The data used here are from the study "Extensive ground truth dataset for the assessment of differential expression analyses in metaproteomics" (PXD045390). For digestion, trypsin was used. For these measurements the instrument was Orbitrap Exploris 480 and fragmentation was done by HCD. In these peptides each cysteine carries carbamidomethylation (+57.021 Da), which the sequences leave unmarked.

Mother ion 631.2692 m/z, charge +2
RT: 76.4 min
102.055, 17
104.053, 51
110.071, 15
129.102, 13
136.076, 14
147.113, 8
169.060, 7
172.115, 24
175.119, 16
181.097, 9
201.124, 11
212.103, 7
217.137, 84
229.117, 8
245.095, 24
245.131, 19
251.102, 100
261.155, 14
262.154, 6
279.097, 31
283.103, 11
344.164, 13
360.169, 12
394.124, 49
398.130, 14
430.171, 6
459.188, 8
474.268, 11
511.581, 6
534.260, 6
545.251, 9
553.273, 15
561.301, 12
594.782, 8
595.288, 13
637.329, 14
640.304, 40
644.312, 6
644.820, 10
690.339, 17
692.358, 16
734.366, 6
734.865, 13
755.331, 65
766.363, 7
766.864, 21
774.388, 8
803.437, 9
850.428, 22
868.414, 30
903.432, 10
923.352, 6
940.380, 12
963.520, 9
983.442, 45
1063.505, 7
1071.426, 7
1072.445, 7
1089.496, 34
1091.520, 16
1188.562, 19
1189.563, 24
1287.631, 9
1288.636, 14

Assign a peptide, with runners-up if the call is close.
DYDLDSGSFSR
Confidence: 99%

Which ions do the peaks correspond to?
y1 at 175.119; y2 at 262.154; y5 at 553.273; y6 at 640.304; y7 at 755.331; y8 at 868.414; y9 at 983.442; b2 at 279.097; b3 at 394.124; a2 at 251.102; immonium Y at 136.076
Likely co-fragmented peptide: MLDPM[Oxidation]VVGEEHYEVAR (3+, m/z 630.96): b2 at 245.131; y4 at 474.268; y5 at 637.329; y6 at 774.388; y7 at 903.432; y9 at 1089.496; y10 at 1188.562; y11 at 1287.631